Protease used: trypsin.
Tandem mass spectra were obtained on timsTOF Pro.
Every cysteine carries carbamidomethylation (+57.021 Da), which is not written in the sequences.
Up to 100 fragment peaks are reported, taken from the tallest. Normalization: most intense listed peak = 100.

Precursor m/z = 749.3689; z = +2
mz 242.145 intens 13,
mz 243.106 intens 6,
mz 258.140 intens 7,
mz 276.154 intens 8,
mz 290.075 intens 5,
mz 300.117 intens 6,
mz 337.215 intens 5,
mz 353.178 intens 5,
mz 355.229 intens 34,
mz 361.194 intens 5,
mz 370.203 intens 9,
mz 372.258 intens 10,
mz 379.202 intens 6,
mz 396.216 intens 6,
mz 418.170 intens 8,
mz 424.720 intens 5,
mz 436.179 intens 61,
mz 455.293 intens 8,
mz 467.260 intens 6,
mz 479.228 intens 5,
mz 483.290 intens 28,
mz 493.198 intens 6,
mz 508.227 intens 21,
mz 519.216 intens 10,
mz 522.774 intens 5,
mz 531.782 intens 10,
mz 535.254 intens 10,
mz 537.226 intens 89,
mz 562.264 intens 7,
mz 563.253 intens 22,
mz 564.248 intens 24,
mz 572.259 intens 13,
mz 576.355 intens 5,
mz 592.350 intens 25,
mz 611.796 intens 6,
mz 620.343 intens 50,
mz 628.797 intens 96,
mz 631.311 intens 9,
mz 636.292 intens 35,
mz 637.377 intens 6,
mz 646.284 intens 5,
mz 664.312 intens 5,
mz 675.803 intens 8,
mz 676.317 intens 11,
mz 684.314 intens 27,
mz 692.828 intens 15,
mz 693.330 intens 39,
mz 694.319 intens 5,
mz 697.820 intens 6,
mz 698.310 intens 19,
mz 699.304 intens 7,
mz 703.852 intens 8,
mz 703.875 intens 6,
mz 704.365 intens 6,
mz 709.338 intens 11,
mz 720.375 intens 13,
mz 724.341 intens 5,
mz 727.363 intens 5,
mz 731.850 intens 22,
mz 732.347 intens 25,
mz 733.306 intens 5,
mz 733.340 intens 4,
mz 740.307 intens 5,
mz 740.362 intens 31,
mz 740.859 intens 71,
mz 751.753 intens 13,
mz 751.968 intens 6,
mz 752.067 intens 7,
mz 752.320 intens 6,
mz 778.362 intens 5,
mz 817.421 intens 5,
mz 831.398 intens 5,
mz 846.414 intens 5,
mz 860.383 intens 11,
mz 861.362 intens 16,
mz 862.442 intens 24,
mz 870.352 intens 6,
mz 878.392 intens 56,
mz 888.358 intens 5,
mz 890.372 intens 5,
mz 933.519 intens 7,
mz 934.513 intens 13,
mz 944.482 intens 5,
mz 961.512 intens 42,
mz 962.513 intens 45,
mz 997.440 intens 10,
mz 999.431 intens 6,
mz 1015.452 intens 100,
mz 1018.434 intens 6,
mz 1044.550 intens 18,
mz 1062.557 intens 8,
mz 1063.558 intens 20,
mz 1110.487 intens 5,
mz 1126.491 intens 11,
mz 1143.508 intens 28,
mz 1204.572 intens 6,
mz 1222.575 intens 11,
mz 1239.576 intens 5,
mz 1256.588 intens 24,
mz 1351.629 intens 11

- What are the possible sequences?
  LQLQHQNVTCEK
Probability correct: 99%

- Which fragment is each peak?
  276.154	y(2) +EK
436.179	y(3) +C
537.226	y(4) +T
636.292	y(5) +V
878.392	y(7) +QN
1015.452	y(8) +H
508.227	y(8)(2+)
1143.508	y(9) +Q
572.259	y(9)(2+)
1256.588	y(10) +L
628.797	y(10)(2+)
692.828	y(11)(2+) +Q
242.145	b(2) +LQ
355.229	b(3) +L
483.290	b(4) +Q
620.343	b(5) +H
862.442	b(7) +QN
961.512	b(8) +V
1062.557	b(9) +T
531.782	b(9)(2+)
1222.575	b(10) +C
611.796	b(10)(2+)
1351.629	b(11) +E
676.317	b(11)(2+)
258.140	y(2)-18
418.170	y(3)-18
519.216	y(4)-18
733.306	y(6)-17
860.383	y(7)-18
861.362	y(7)-17
997.440	y(8)-18
1126.491	y(9)-17
563.253	y(9)-18(2+)
1239.576	y(10)-17
684.314	y(11)-17(2+)
337.215	b(3)-18
944.482	b(8)-17
1044.550	b(9)-18
522.774	b(9)-18(2+)
1204.572	b(10)-18
455.293	a(4)
592.350	a(5)
933.519	a(8)
740.362	precursor-18(2+)
740.859	precursor-17(2+)
243.106	internal-QN
290.075	internal-CE
370.203	internal-QLQ
379.202	internal-LQH
479.228	internal-HQNV
962.513	b(8) isotope

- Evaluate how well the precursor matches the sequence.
  The theoretical value, m/z 749.3776, yields a relative error of -11.6 ppm.